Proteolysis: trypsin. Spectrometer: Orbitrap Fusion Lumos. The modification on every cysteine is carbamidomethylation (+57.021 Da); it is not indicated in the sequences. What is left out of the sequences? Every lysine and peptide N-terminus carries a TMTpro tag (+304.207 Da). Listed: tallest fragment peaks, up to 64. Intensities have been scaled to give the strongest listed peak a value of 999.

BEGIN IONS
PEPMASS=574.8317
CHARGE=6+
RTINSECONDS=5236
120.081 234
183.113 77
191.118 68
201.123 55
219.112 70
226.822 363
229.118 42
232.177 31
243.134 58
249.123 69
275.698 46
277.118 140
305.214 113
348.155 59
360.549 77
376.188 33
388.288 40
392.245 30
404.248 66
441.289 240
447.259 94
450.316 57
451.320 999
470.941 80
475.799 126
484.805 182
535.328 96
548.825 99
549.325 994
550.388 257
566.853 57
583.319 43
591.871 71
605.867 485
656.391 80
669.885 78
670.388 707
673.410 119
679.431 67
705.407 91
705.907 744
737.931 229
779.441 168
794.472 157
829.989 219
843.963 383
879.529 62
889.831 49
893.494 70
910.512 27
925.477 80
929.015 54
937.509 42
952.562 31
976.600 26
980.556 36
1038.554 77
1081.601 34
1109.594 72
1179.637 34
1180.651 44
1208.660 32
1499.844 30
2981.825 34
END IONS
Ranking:
* SGKSELEAFEVALENVRPTVEVK, probability 99%
Calculated monoisotopic mass: 3442.9493 Da; Precursor error: -0.8 ppm; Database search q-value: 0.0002; Neutral mass: 3442.947 Da; Stretches of unproven order: G2-K3, N15-V16, P18-V20
Assignments: 451.320 [y1], 549.325 [b5^2], 705.907 [b8^2], 670.388 [b7^2], 605.867 [b6^2], 843.963 [b10^2], 550.388 [y2], 441.289 [b3^2], 120.081 [immonium F], 737.931 [y10^2], 829.989 [y12^2], 484.805 [b4^2], 779.441 [b9^2], 794.472 [y11^2], 277.118 [int. FE], 475.799 [b4-H2O^2], 673.410 [y9^2], 305.214 [tag ion], 183.113 [int. TV-H2O], 219.112 [int. AF], 893.494 [b11^2], 249.123 [int. FE-CO], 191.118 [int. AF-CO], 679.431 [y3], 879.529 [y13^2], 348.155 [int. EAF], 243.134 [int. EL], 566.853 [y7^2], 201.123 [int. TV], 929.015 [b12^2], 275.698 [y2^2], 229.118 [int. EV], 376.188 [int. FEV], 392.245 [b1], 976.600 [y6]